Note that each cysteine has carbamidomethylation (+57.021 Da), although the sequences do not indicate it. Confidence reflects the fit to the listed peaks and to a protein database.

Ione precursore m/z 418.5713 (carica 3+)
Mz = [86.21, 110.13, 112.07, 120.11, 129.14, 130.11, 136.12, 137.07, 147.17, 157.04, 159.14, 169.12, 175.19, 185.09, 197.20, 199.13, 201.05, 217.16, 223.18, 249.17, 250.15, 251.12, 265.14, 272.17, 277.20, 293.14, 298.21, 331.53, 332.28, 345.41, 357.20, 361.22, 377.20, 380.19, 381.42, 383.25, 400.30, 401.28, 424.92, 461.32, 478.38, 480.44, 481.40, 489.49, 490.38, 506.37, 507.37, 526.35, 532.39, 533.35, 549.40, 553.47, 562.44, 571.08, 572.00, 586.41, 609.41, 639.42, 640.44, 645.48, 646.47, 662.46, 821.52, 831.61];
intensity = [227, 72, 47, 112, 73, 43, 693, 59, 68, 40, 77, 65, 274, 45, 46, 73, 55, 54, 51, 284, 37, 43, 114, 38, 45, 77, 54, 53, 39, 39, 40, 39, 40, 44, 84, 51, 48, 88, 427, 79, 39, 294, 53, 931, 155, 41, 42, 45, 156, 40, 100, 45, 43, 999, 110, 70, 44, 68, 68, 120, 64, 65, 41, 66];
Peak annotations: 571.08 is y9^2; 489.49 is y8^2; 136.12 is immonium Y; 424.92 is y7^2; 480.44 is y8-H2O^2; 249.17 is a2; 175.19 is y1; 86.21 is immonium L/I; 532.39 is y4-NH3; 645.48 is y5-NH3; 120.11 is immonium F; 549.40 is y4; 381.42 is y6^2; 662.46 is y5; 646.47 is y5-NH3+i; 277.20 is b2; 533.35 is y4-NH3+i; 478.38 is y3
Top candidate: LYESVLAFRR, confident, 99%
Elemental formula: C58H92N16O15; Bonds covered: 8 of 9; From protein: Transmembrane protein (TGME49_215980, A0A125YHJ4); Order not shown by the fragments: F8-R9

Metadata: Sample organism: Toxoplasma gondii. Isolated conoid preparation run on 12% Bis-Tris SDS-PAGE, lanes cut into three sections and pooled, in-gel trypsin digestion; 2 h gradient on C18 CSH nanocolumn, Orbitrap Eclipse OT-IT-HCD. For digestion, trypsin was used. The mass spectrometer was Orbitrap Eclipse. The fragment scans are low resolution (about ±0.5 m/z).